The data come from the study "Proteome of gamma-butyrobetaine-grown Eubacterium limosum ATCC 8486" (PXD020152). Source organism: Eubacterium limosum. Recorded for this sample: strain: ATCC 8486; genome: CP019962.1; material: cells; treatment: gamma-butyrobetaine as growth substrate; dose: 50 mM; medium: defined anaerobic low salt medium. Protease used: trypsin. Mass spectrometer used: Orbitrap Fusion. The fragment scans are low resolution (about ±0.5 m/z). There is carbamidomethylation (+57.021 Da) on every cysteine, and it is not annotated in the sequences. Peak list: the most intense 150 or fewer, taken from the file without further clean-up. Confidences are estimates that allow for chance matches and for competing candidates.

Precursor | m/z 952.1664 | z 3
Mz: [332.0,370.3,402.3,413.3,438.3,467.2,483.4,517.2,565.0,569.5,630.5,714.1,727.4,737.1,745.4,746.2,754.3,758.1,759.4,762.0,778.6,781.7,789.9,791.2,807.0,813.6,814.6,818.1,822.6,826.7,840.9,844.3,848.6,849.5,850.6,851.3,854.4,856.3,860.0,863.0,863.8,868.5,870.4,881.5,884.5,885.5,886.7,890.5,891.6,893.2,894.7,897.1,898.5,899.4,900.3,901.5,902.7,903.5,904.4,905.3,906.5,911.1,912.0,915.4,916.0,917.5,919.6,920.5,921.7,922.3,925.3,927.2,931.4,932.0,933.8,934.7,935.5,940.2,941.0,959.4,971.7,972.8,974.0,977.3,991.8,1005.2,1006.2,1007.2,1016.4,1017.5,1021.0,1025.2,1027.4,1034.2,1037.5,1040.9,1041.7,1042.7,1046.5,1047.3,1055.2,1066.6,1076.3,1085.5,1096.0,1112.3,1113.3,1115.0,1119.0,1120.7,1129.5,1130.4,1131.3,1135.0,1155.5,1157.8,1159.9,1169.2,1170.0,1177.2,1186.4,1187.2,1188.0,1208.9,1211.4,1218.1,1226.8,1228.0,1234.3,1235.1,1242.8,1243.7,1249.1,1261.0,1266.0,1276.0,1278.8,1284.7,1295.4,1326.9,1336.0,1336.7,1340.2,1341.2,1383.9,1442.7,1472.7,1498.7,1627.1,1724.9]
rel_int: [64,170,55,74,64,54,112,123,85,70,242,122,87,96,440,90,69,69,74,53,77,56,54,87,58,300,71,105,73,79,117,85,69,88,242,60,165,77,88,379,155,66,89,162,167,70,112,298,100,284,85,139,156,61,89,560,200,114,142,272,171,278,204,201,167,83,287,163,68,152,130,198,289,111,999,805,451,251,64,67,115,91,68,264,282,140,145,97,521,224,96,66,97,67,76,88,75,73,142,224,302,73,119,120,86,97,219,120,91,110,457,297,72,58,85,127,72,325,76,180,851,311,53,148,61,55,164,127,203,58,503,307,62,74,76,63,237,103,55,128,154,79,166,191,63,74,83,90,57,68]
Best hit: ALNALNSEVLEDLDKVIDGVDLDNIR selected as M+1 - 0.85
Modifications: none | Chemical formula: C122H205N33O45 | Calculated monoisotopic mass: 2852.4767 Da | Matched intensity: 31% | Bonds covered: 15 of 25 | Protein match: short-chain-enoyl-CoA hydratase (B2M23_01190, A0AAC9QRI4) | Organism: Eubacterium limosum | Neutral mass: 2853.477 Da (M+1 peak)
Peaks accounted for: {"1186.4": "y21++", "901.5": "y8", "1016.4": "y9", "1242.8": "y22++", "1129.5": "y10 or y20++", "745.4": "y6", "863.0": "b16++", "1169.2": "b22++", "1055.2": "b20++", "813.6": "b15++ or b8", "919.6": "b17++", "977.3": "b18++", "630.5": "y5", "850.6": "y15++", "1017.5": "y9 isotope", "902.7": "y8 isotope", "370.3": "b4", "1340.2": "b25++", "1226.8": "b23++", "517.2": "y4", "1085.5": "y19++", "971.7": "y17++", "483.4": "b5", "1021.0": "y18++", "727.4": "y6-H2O or y13-H2O++", "844.3": "y7", "1724.9": "b16", "402.3": "y3"}